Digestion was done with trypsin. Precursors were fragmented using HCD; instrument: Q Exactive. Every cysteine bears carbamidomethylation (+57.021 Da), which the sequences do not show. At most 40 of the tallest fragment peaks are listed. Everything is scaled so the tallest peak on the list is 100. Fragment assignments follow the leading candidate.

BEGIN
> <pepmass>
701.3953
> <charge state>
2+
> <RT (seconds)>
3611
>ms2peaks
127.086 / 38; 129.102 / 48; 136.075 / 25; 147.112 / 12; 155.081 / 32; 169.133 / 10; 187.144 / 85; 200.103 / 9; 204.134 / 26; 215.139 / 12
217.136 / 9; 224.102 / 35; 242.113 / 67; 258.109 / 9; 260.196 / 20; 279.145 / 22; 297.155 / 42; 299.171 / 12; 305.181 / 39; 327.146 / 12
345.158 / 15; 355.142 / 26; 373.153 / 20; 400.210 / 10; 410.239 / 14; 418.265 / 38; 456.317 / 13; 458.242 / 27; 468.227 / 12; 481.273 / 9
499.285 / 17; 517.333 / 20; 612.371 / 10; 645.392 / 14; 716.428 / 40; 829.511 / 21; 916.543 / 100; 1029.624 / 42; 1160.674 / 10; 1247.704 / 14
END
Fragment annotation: y(1) 147.11, y(2) 204.13, y(3) 305.18, y(4) 418.27, y(5) 517.33, y(6) 645.39, y(7) 716.43, y(8) 829.51, y(9) 916.54, y(10) 1029.62, y(11) 1160.67, y(12) 1247.70, b(2) 155.08, b(3) 242.11, b(4) 373.15, y(1)-H2O 129.10, b(3)-H2O 224.10, b(4)-H2O 355.14, b(5)-H2O 468.23, a(2) 127.09, a(4) 345.16, internal LT-CO 187.14, internal AQ 200.10, internal LT 215.14, internal AQV 299.17
Matches:
#1 GPSMISLAQVLTGK: 99%
Elemental formula: C61H108N16O19S; Calculated monoisotopic mass: 1400.7697 Da; Bond coverage: 12 of 13; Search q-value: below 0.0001; Measured neutral mass: 1400.776 Da